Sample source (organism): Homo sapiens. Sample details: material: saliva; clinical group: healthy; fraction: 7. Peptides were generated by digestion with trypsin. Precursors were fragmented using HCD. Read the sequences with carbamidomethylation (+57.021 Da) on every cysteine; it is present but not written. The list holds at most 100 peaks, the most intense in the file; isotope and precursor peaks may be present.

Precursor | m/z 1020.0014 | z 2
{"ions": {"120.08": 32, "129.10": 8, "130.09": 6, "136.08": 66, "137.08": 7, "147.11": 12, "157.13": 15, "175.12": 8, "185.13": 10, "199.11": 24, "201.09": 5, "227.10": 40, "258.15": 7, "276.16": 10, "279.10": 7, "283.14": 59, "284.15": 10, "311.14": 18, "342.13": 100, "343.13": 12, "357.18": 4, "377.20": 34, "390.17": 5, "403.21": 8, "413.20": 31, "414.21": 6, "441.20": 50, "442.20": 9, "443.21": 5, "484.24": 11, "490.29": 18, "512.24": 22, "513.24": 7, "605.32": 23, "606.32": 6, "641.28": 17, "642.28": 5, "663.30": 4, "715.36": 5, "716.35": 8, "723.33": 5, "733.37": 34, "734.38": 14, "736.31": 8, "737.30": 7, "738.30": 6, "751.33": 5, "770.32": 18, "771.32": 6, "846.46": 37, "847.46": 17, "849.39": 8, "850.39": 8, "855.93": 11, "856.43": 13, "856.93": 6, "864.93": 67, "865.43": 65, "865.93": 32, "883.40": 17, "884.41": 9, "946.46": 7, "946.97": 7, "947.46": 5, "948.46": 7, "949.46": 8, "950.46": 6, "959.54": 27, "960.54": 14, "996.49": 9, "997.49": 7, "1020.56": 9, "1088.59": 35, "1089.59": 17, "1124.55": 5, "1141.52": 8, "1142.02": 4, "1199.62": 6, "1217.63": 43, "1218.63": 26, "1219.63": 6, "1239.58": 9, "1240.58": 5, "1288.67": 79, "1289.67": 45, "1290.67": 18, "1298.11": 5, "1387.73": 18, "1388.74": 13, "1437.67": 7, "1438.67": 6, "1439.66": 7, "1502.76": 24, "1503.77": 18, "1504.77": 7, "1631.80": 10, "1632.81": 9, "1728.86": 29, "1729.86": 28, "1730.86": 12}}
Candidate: FYPEDVAEELIQDITQ[Deamidated]K, confident
Modified residues: deamidation on Q16; Elemental formula: C92H139N19O33; Explained intensity: 83%; Bonds covered: 16 of 16; Observed mass: 2037.988 Da; Residues the ladder does not order: none
Explained peaks:
y1 147.11
y2 276.16
y3 377.20
y4 490.29
y5 605.32
y6 733.37
y7 846.46
y8 959.54
y9 1088.59
y10 1217.63
y11 1288.67
y12 1387.73
y13 1502.76
y14 1631.80
y15 1728.86
y15(2+) 864.93
y16(2+) 946.46
b2 311.14
b6 751.33
y1-H2O 129.10
y1-NH3 130.09
y2-H2O 258.15
y6-H2O 715.36
y6-NH3 716.35
y10-H2O 1199.62
y15-H2O(2+) 855.93
y15-NH3(2+) 856.43
a2 283.14
a6 723.33
int. PE-CO 199.11
int. AE 201.09
int. PE 227.10
int. PED 342.13
int. IQD 357.18
int. YPE 390.17
int. PEDV 441.20
int. AEEL 443.21
int. PEDVA 512.24
int. PEDVAE 641.28
Imm-F 120.08
Imm-Y 136.08
Imm-Y iso1 137.08
a2 iso1 284.15
int. PED iso1 343.13
int. PEDV iso1 442.20
int. PEDVA iso1 513.24
y5 iso1 606.32
int. PEDVAE iso1 642.28
y6 iso1 734.38
y7 iso1 847.46
y15-NH3(2+) iso1 856.93
y15(2+) iso1 865.43
y15(2+) iso2 865.93
y16(2+) iso1 946.97
y16(2+) iso2 947.46
y8 iso1 960.54
y9 iso1 1089.59
y10 iso1 1218.63
y10 iso2 1219.63
y11 iso1 1289.67
y11 iso2 1290.67
y12 iso1 1388.74
y13 iso1 1503.77
y13 iso2 1504.77
y14 iso1 1632.81
y15 iso1 1729.86
y15 iso2 1730.86